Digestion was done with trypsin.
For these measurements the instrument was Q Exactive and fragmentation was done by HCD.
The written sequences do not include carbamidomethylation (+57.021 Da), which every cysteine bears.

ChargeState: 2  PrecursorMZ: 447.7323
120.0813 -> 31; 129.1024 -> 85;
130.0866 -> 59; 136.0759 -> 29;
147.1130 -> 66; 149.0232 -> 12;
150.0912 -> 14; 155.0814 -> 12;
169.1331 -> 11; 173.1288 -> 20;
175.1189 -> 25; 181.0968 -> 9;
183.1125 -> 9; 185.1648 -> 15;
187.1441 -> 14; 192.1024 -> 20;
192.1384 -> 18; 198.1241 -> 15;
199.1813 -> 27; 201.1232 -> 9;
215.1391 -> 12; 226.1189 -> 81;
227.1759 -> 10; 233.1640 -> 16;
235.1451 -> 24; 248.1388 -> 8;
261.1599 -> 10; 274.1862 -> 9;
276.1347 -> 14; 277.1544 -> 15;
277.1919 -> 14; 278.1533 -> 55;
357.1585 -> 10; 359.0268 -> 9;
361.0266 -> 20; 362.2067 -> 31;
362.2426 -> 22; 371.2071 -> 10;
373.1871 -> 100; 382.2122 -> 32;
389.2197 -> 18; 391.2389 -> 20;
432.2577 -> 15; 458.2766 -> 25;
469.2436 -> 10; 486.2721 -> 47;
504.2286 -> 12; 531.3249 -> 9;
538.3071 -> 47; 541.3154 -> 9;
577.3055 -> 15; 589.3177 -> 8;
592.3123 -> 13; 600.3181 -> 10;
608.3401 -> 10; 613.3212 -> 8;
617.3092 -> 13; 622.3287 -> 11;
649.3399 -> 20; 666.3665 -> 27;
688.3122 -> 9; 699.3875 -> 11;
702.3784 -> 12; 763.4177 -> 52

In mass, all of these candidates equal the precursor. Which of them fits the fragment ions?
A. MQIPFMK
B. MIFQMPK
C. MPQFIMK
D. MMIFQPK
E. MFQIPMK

Which one? C, MPQFIMK.

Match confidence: 99%
Peak labels: imm. F = 120.0813, y1-H2O+ = 129.1024, y1-NH3+ = 130.0866, y1+ = 147.1130, y2+ = 278.1533, b3+ = 357.1585, internal-PQF = 373.1871, y6++ = 382.2122, internal-QFI = 389.2197, y3+ = 391.2389, internal-PQFI = 486.2721, b4+ = 504.2286, y4+ = 538.3071, a5+ = 589.3177, b5+ = 617.3092, y5-NH3+ = 649.3399, y5+ = 666.3665, y6+ = 763.4177